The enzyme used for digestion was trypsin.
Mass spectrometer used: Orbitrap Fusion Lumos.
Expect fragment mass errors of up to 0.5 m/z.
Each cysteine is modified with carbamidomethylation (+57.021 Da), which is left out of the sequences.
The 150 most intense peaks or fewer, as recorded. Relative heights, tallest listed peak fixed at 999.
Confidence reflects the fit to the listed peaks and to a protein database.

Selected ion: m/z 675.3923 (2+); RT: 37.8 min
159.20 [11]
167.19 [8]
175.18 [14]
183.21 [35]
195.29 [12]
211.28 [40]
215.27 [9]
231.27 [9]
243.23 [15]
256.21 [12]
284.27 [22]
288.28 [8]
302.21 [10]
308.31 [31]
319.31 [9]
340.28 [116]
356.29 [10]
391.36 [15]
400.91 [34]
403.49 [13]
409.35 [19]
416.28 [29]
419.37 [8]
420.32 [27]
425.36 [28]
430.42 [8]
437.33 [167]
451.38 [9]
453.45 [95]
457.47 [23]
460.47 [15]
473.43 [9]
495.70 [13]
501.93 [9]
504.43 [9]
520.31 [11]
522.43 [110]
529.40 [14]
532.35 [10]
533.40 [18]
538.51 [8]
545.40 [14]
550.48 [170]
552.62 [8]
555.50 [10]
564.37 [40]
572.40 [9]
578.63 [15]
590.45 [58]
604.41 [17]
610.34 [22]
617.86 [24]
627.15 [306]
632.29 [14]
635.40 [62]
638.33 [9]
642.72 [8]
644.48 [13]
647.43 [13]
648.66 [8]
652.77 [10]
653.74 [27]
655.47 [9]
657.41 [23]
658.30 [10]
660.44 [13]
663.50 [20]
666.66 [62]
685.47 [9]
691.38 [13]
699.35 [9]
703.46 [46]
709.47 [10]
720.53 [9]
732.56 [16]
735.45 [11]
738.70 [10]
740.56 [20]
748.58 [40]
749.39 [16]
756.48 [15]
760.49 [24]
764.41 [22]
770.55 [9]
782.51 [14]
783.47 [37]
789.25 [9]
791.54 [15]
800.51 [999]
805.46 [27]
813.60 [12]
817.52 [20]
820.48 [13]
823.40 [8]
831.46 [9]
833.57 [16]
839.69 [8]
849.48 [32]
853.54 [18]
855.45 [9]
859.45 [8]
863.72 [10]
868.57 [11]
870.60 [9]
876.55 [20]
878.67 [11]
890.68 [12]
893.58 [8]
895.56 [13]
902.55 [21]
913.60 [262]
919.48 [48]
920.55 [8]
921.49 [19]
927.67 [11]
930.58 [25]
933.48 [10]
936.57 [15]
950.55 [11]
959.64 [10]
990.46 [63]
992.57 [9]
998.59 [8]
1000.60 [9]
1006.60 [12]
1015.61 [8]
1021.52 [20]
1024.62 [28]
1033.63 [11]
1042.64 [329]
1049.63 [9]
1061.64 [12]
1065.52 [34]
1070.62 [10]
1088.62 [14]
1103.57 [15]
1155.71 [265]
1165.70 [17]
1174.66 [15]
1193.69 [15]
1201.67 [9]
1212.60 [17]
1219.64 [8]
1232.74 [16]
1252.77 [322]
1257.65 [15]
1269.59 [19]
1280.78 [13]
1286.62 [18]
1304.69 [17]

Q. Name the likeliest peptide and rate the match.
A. PPLELPLGLGTSR - 99%

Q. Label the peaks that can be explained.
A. 308.31 b3, 400.91 y8^2, 420.32 y4, 437.33 b4, 457.47 y9^2, 550.48 b5, 590.45 y6, 617.86 y12-H2O^2, 627.15 y12^2, 666.66 p-H2O^2, 703.46 y7, 760.49 b7, 783.47 y8-NH3, 800.51 y8, 902.55 a9, 913.60 y9, 930.58 b9, 1024.62 y10-H2O, 1042.64 y10, 1155.71 y11, 1252.77 y12

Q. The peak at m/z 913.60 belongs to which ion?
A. Peak m/z 913.60 -> y9: the last 9 residues (LPLGLGTSR), charge 1+.

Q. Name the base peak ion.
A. m/z 800.51: y8, the last 8 residues (PLGLGTSR), charge 1+.